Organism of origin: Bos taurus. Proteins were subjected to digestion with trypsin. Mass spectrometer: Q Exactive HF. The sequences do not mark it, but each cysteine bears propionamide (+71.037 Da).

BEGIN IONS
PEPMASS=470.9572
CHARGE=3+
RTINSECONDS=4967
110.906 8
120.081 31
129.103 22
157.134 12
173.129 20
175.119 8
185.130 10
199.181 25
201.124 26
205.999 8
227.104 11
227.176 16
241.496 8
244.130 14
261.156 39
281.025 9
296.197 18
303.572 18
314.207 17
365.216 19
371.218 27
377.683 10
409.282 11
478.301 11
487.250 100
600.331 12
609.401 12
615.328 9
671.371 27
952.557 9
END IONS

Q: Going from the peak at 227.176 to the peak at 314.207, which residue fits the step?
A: The interval measures 87.031 and matches serine (S), residue mass 87.032.

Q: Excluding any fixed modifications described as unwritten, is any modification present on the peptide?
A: No modification to report.

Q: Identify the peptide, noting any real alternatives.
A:
1. LLSLISIALPENK (99%)

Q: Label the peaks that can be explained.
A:
261.16  y2
487.25  y4
244.13  y4^2+
600.33  y5
671.37  y6
227.18  b2
314.21  b3
129.10  y1-18
296.20  b3-18
409.28  b4-18
609.40  b6-18
199.18  a2
157.13  IA-28 internal
173.13  LS-28 internal
185.13  IA internal
201.12  LS internal
227.10  PE internal

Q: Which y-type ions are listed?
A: y2, y4, y5 and y6.

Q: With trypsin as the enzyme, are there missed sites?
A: None present.